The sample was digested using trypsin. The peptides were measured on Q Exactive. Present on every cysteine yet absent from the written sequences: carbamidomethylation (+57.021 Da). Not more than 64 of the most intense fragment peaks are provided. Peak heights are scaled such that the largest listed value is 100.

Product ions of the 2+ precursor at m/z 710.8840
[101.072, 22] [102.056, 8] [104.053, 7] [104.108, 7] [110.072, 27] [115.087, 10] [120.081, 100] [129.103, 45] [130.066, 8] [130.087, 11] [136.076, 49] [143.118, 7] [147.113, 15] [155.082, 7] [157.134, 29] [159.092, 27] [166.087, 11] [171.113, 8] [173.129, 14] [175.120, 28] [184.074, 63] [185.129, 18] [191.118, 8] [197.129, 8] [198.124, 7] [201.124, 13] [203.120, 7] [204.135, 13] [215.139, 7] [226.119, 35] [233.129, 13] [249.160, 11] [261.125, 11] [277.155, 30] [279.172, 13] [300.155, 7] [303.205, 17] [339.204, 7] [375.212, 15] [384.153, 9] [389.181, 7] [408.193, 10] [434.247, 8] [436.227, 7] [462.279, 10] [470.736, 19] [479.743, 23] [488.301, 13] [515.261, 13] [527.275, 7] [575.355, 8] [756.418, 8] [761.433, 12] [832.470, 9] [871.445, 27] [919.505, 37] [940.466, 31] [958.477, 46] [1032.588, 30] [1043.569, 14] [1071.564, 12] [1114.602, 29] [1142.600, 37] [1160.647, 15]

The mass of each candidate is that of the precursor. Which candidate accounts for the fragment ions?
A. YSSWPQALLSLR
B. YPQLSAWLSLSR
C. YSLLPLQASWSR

The peptide is YPQLSAWLSLSR (B).

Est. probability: 99%
Labelled peaks: y1 at 175.12, y5 at 575.36, y6 at 761.43, y7 at 832.47, y8 at 919.51, y9 at 1032.59, y10 at 1160.65, b2 at 261.13, b3 at 389.18, b10-NH3 at 1142.60, a2 at 233.13, int. PQL at 339.20, Q immonium at 101.07, Y immonium at 136.08, W immonium at 159.09